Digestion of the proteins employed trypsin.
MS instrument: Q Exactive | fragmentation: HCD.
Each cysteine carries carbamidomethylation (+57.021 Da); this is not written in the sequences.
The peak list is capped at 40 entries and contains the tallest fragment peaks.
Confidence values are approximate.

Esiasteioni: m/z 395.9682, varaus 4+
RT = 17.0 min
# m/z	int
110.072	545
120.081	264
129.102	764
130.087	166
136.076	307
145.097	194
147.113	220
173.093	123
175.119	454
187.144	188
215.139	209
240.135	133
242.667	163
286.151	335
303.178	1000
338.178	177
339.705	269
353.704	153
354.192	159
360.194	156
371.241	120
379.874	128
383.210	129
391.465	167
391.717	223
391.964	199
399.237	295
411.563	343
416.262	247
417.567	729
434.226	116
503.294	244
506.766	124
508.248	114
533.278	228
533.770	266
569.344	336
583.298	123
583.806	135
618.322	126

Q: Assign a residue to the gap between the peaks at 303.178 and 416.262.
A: Observed 113.084, residue mass 113.084, matched to leucine or isoleucine (L/I).

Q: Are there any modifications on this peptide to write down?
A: No.

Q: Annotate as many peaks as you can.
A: 175.119 y1 | 303.178 y2 | 416.262 y3 | 503.294 y4 | 618.322 y5 | 506.766 y8^2 | 338.178 y8^3 | 399.237 b3 | 569.344 b5 | 353.704 b6^2 | 360.194 b9^3 | 583.298 b10^2 | 286.151 y2-NH3 | 371.241 a3 | 391.465 prec-H2O^4 | 391.717 prec-NH3^4 | 110.072 imm H | 391.964 prec-NH3^4 M+1 | 583.806 b10^2 M+1

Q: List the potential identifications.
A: LRELGHEKDSLQR
Reliability: confident
Next best: nothing close

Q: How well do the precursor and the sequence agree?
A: Expected m/z 395.9680; deviation +0.4 ppm.

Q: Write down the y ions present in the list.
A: y1, y2, y3, y4, y5 and y8.

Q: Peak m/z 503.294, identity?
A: m/z: 503.294 | Ion: y4 | Description: the last 4 residues (SLQR), charge 1+

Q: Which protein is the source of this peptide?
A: Liprin-alpha-3 (PPFIA3, O75145, Homo sapiens), residues 60 to 72 (shared; other genes: 1).